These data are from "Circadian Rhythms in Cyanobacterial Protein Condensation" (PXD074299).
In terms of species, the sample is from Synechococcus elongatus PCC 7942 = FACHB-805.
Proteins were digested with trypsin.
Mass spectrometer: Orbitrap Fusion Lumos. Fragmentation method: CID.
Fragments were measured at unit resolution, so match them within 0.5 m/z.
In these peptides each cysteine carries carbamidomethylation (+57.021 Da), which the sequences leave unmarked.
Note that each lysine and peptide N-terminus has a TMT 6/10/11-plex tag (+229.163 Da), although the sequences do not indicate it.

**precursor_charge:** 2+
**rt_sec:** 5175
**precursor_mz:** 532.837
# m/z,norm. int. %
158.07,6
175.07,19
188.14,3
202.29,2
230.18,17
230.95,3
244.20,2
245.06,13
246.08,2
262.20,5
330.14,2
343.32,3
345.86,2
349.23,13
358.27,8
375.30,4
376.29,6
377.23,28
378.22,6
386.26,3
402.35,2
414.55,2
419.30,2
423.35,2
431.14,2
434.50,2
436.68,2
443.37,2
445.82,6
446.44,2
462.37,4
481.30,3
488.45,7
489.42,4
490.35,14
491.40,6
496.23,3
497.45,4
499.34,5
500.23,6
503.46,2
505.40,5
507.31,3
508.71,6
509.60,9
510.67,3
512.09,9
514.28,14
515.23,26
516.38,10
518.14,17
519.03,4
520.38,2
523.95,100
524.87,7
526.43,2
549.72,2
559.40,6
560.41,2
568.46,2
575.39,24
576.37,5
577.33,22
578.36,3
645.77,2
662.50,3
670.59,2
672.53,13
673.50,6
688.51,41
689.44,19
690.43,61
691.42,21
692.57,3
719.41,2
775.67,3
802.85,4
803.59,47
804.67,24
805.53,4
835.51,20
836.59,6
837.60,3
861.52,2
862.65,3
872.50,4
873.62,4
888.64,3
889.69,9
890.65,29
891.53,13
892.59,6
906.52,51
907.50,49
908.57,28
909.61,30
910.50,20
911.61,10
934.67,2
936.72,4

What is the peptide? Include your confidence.
FLSLLSR 99%

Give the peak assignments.
175.07: y1+; 245.06: y2-NH3+ or y4++; 262.20: y2+; 349.23: a1+; 358.27: y3-NH3+; 375.30: y3+; 377.23: b1+; 378.22: b1+ isotope; 462.37: a2+; 488.45: y4+; 490.35: b2+; 491.40: b2+ isotope; 523.95: precursor-H2O++; 559.40: b3-H2O+; 575.39: y5+; 576.37: y5+ isotope; 577.33: b3+; 578.36: b3+ isotope; 662.50: a4+; 672.53: b4-H2O+; 673.50: b4-H2O+ isotope; 688.51: y6+; 689.44: y6+ isotope; 690.43: b4+; 691.42: b4+ isotope; 803.59: b5+; 804.67: b5+ isotope; 872.50: b6-H2O+; 890.65: b6+; 891.53: b6+ isotope

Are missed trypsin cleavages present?
None present.

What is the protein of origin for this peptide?
Translocation and assembly module TamB C-terminal domain-containing protein (Synpcc7942_1788, Q31MA1), residues 1109 to 1115.

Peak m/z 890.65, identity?
The annotation at m/z 890.65 is b6+, which stands for the first 6 residues (FLSLLS), charge 1+.

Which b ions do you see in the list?
b1, b2, b3, b4, b5 and b6.